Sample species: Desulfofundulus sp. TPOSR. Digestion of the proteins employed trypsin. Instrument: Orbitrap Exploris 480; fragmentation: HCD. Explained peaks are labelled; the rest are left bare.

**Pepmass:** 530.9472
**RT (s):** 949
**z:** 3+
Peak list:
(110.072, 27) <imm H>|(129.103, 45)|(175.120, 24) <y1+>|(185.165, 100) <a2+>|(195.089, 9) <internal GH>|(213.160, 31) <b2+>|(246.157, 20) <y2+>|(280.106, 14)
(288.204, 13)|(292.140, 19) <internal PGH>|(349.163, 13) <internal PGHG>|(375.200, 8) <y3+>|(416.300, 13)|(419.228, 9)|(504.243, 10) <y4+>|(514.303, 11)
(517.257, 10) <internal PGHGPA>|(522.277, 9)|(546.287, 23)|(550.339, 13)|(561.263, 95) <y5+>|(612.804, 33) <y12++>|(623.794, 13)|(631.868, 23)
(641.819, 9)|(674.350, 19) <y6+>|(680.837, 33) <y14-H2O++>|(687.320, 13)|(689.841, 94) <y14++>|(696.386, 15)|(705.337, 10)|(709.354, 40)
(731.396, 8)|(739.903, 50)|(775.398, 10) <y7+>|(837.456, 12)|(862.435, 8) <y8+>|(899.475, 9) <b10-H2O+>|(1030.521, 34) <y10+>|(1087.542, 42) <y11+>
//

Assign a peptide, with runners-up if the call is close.
1. VLPGHGPASTIGEEAR | 0.99